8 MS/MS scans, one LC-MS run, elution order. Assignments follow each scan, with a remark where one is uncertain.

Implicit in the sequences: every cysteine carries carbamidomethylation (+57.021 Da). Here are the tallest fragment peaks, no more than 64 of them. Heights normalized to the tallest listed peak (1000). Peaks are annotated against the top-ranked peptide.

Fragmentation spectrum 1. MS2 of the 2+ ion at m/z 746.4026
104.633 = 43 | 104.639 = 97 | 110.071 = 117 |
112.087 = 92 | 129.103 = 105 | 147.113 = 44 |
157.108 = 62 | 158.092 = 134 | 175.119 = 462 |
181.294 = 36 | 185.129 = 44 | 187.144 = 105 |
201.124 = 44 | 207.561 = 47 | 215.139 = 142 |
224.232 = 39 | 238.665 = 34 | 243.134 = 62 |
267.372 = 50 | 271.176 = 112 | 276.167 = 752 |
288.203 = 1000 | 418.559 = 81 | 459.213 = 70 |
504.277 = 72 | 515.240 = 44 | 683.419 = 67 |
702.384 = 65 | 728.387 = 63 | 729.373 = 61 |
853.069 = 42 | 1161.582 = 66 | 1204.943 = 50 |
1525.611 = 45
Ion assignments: nothing assigned
Likeliest peptide: unidentified

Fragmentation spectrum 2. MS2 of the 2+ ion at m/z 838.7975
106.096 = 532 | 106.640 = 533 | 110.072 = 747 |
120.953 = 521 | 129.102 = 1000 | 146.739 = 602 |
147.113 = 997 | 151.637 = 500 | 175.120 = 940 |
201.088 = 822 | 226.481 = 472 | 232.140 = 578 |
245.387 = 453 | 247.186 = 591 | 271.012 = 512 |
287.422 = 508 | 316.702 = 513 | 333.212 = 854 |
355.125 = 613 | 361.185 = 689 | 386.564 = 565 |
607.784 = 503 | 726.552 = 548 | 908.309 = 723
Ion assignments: nothing assigned
Likeliest peptide: unidentified

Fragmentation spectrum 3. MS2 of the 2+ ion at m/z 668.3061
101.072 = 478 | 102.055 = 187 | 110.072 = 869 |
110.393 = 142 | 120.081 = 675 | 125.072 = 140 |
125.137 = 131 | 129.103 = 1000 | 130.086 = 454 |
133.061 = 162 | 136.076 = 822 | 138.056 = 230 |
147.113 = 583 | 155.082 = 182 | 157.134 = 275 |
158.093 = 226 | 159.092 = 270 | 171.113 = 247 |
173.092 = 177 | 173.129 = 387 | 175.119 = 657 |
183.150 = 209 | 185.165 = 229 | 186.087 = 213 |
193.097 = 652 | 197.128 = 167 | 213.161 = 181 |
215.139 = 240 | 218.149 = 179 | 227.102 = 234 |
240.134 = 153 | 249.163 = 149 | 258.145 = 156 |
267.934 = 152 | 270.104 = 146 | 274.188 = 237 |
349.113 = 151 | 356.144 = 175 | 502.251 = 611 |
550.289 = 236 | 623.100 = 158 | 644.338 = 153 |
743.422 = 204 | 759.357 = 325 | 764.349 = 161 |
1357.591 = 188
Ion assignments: nothing assigned
Likeliest peptide: unknown

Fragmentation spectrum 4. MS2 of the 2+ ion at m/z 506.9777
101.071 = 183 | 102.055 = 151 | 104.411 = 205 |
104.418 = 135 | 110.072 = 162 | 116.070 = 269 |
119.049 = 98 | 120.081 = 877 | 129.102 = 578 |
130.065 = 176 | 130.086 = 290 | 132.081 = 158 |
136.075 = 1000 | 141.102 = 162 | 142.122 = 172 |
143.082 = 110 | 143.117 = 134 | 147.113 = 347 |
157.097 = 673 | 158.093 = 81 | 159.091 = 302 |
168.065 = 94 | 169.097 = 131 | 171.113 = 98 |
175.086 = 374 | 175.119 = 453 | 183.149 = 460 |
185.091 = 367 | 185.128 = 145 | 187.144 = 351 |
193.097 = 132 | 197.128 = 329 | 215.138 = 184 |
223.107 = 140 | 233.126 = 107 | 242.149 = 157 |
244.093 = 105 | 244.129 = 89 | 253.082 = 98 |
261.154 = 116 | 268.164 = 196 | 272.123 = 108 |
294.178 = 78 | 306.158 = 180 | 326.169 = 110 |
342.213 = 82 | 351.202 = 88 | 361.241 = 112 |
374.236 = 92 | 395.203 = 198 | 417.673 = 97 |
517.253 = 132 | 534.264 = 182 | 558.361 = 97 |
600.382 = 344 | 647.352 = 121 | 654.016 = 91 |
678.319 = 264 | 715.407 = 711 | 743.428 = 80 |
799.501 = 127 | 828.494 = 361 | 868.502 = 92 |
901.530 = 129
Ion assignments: nothing assigned
Likeliest peptide: unassigned

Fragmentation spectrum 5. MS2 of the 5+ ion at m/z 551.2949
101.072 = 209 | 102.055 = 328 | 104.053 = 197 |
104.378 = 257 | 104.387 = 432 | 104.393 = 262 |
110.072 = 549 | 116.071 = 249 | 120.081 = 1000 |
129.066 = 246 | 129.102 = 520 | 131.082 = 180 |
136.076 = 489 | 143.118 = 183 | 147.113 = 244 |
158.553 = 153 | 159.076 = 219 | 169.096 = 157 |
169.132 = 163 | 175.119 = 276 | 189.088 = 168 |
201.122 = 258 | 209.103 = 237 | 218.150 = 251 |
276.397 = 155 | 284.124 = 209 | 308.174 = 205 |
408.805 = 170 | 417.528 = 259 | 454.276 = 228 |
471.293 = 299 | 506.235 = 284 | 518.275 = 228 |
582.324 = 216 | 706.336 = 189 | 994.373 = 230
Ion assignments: nothing assigned
Likeliest peptide: unidentified

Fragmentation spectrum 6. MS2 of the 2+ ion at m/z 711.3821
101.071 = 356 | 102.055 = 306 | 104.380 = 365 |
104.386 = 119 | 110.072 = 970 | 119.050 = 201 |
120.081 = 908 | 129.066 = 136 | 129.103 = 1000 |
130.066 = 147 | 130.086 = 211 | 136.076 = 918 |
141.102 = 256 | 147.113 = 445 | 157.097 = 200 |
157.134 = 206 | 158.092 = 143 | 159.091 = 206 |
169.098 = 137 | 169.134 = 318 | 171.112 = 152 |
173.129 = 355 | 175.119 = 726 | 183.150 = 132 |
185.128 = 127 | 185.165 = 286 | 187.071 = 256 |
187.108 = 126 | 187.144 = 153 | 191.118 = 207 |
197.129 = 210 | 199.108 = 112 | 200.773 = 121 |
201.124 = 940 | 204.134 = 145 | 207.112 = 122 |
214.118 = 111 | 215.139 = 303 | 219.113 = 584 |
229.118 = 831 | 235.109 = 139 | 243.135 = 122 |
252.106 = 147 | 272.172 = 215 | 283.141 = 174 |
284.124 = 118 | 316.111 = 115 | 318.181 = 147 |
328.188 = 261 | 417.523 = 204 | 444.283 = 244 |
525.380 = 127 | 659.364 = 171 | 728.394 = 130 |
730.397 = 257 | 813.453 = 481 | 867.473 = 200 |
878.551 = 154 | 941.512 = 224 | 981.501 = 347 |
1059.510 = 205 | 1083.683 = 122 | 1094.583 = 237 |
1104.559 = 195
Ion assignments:
mz,ion
175.119,y1 +R
659.364,y5
730.397,y6 +A
981.501,y8 +NH
1094.583,y9 +I
229.118,b2 +DI
328.188,b3 +V
158.092,y1-NH3
201.124,a2
101.071,Imm-Q
110.072,Imm-H
159.091,Imm-W
Likeliest peptide: DIVINHAWLGQR
Posterior probability: 80%
Also possible: none

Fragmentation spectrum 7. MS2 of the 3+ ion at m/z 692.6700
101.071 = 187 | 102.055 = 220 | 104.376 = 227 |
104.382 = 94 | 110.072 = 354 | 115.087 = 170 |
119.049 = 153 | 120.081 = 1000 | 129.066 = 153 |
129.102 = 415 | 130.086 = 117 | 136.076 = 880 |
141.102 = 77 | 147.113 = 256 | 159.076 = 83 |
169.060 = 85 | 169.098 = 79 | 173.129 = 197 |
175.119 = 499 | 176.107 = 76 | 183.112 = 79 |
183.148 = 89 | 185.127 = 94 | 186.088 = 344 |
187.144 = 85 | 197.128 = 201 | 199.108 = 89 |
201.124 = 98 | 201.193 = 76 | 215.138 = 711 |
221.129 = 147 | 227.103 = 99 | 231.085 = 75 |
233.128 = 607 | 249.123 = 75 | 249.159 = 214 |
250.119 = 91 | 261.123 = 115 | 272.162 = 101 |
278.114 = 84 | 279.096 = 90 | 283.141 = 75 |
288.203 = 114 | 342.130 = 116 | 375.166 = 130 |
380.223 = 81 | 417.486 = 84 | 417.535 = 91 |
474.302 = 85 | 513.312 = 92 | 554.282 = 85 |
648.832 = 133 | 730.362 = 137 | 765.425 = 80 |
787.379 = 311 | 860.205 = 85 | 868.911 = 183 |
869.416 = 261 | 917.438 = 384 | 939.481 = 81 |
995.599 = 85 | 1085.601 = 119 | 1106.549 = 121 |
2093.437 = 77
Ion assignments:
mz,ion
175.119,y1 +R
474.302,y4 +IVS
380.223,y6^2+ +RE
648.832,y11^2+
730.362,y12^2+ +Y
787.379,y13^2+ +N
868.911,y14^2+ +Y
917.438,y15^2+ +P
102.055,a1
215.138,a2
375.166,int PYN
120.081,Imm-F
136.076,Imm-Y
869.416,y14^2+ 13C
Likeliest peptide: EIPYNYTSFSDREIVSR
Posterior probability: 99%
Also possible: none
Mods: none; Share of listed intensity explained: 42%; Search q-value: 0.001

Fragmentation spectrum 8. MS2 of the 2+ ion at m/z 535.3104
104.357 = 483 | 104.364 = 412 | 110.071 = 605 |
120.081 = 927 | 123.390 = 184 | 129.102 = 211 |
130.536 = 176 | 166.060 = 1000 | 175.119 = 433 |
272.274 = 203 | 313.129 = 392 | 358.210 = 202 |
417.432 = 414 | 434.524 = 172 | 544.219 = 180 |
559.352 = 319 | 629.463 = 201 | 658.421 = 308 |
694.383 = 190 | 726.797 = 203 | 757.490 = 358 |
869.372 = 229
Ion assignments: nothing assigned
Likeliest peptide: no peptide assigned

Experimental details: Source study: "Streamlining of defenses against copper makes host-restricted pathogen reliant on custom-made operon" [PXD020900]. The biological material was derived from Bordetella bronchiseptica. The study examines how Bordetella species cope with copper excess. Bacteria grown in Stainer-Scholte medium with or without 2 mM CuSO4 were analysed by shotgun proteomics of soluble and insoluble fractions to find copper-induced proteins. Peptides were produced with trypsin as the protease. Acquired on Q Exactive.